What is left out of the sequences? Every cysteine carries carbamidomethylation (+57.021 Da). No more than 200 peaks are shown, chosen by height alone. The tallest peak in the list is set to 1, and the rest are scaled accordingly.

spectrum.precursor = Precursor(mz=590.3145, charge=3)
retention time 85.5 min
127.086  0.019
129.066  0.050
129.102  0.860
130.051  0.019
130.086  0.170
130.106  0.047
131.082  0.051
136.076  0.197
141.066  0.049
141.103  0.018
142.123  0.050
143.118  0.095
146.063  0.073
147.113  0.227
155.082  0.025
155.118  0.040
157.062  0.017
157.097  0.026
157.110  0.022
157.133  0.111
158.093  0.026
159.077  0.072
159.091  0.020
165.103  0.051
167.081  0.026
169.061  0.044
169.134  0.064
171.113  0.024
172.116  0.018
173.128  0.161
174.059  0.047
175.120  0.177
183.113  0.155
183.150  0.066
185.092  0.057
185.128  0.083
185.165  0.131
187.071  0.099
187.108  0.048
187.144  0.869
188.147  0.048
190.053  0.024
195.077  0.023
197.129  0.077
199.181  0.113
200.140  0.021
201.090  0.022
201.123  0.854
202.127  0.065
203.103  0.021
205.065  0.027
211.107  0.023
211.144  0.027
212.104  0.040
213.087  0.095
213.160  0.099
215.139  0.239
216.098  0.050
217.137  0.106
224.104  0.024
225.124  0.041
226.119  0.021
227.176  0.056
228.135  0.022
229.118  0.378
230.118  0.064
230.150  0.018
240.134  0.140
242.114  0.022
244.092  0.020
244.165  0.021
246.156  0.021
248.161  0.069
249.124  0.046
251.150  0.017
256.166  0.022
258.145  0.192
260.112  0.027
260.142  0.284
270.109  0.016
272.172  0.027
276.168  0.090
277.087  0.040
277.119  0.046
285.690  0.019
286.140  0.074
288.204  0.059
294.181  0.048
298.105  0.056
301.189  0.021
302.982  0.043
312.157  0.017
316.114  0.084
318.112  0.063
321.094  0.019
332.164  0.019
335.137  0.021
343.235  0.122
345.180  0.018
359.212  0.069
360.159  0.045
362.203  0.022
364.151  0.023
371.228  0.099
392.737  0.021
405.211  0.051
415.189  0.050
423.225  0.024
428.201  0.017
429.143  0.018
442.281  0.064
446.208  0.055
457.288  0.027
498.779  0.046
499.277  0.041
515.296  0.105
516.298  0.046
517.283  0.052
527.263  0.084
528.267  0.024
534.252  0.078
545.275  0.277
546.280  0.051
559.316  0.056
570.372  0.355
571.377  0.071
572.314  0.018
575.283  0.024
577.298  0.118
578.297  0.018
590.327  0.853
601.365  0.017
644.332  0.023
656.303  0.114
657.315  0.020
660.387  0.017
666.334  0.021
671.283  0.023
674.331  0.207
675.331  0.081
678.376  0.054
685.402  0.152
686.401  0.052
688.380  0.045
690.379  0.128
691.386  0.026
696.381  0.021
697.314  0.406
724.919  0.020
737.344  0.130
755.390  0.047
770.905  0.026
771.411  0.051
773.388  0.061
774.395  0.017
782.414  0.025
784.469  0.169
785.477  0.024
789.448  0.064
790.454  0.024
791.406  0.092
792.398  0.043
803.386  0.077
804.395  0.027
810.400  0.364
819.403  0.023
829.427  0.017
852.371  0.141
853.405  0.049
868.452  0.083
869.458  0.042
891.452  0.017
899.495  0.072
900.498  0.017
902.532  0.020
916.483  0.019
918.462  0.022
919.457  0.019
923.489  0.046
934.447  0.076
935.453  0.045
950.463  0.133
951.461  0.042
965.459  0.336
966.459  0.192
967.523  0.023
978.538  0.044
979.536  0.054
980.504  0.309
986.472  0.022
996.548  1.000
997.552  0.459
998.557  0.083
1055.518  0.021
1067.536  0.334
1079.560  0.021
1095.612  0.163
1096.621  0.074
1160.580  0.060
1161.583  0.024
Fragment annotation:
* 147.113 = y1
* 244.165 = y2
* 301.189 = y3
* 457.288 = y4
* 570.372 = y5
* 285.690 = y5++
* 685.402 = y6
* 784.469 = y7
* 392.737 = y7++
* 899.495 = y8
* 996.548 = y9
* 498.779 = y9++
* 1095.612 = y10
* 770.905 = y14++
* 229.118 = b2
* 286.140 = b3
* 773.388 = b7
* 129.102 = y1-H2O
* 130.086 = y1-NH3
* 978.538 = y9-H2O
* 211.107 = b2-H2O
* 656.303 = b6-H2O
* 201.123 = a2
* 258.145 = a3
* 298.105 = EGE-H2O internal
* 312.157 = VPD internal
* 316.114 = EGE internal
* 318.112 = GEM internal
* 359.212 = MKV internal
* 446.208 = GEMK internal
* 130.106 = y1-H2O iso1
* 202.127 = a2 iso1
* 499.277 = y9++ iso1
* 571.377 = y5 iso1
* 686.401 = y6 iso1
* 774.395 = b7 iso1
* 785.477 = y7 iso1
* 900.498 = y8 iso1
* 979.536 = y9-H2O iso1
* 997.552 = y9 iso1
* 998.557 = y9 iso2
* 1096.621 = y10 iso1
Suggested sequence: VEGEMKVPDVDIRGPK (0.99)
PTMs: none
Precursor mass error: +1.6 ppm
Intensity explained: 35%
Species: Homo sapiens
Neutral mass: 1767.922 Da
Order taken from the database: V1-E2, E4-K6

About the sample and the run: The sample is from Homo sapiens. Experimental condition: material: cell line; strain: OVCAR5. Enzymatic digestion was performed using trypsin. Frag. method: HCD.